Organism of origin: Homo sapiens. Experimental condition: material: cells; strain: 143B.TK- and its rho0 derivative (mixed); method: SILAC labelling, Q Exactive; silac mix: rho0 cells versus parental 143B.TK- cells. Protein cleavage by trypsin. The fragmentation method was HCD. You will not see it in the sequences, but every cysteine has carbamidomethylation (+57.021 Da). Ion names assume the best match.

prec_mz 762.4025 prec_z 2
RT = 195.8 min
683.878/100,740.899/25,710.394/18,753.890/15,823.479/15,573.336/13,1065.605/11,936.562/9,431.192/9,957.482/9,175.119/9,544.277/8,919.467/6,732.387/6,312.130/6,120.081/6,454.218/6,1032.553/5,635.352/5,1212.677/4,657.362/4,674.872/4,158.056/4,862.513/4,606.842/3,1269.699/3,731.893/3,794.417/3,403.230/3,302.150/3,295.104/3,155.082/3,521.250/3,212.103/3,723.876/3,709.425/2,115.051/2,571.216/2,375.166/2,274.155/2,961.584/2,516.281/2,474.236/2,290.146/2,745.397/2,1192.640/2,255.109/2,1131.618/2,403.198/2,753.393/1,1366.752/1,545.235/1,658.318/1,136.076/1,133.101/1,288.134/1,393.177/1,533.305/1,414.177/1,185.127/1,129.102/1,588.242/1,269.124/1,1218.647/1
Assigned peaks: immonium F (120.081); int(PG) (155.082); b1 (158.056); y1 (175.119); b2 (255.109); y2 (290.146); b3-17 (295.104); int(PGF) (302.150); b3 (312.130); y3 (403.230); int(PGFE) (431.192); y9^2+ (533.305); int(PGFEI) (544.277); b5-17 (571.216); y5 (573.336); b5 (588.242); y10^2+ (606.842); y11^2+ (635.352); int(PGFEII) (657.362); y12-18^2+ (674.872); y12^2+ (683.878); y6 (710.394); precursor-18^2+ (753.393); precursor-17^2+ (753.890); y7 (823.479); y8 (936.562); y9 (1065.605); y10 (1212.677); y11 (1269.699); y12 (1366.752)
Candidate peptides: {"[Carbamyl]-NPGFEIIHGLLDR": "99%"}
Mods: carbamylation on the N-terminus
Precursor mass error: +0.8 ppm
Intensity explained: 71%
Bonds covered: 11 of 12
Source protein: Phenylalanine--tRNA ligase beta subunit (FARSB, Q9NSD9)
Residues: 505-517
Taxon: Homo sapiens
Observed mass: 1522.790 Da